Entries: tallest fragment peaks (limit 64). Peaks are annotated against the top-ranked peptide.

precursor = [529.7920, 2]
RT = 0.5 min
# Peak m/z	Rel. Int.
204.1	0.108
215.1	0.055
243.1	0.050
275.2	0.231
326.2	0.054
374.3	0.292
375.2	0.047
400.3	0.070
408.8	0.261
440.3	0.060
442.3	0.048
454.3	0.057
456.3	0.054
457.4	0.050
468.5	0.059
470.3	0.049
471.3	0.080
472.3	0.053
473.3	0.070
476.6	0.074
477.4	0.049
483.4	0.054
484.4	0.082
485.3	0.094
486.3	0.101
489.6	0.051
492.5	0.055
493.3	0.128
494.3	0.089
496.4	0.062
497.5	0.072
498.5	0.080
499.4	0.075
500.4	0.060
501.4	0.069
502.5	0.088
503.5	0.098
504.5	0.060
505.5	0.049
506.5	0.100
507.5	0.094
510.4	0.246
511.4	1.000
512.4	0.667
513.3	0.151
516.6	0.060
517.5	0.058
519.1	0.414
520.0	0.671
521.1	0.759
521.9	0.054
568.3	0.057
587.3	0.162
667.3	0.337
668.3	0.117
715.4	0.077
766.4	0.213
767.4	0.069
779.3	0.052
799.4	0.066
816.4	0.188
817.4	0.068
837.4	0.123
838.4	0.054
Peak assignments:
204.1,y2 +GK
275.2,y3 +A
374.3,y4 +V
473.3,y5 +V
587.3,y6 +N
715.4,y7 +Q
816.4,y8 +T
408.8,y8 2+
243.1,b2 +EI
326.2,b3-H2O
454.3,b4-H2O
568.3,b5-H2O
667.3,b6-H2O
766.4,b7-H2O
837.4,b8-H2O
215.1,a2
521.1,p-H2O 2+
375.2,y4 iso1
817.4,y8 iso1
Ranking:
1. EITQNVVAGK: 0.99
PTMs: none
Chemical formula: C45H79N13O16
Precursor error: -6.9 ppm
Share of listed intensity explained: 35%
Bond coverage: 7 of 9
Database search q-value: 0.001
Precursor neutral mass: 1057.569 Da
Order not fixed by the main ion series: E1-I2, G9-K10

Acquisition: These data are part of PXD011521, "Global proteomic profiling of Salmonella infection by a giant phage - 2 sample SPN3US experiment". The proteins had been digested by trypsin. For these measurements the instrument was LTQ Orbitrap Velos. Expect fragment mass errors of up to 0.5 m/z.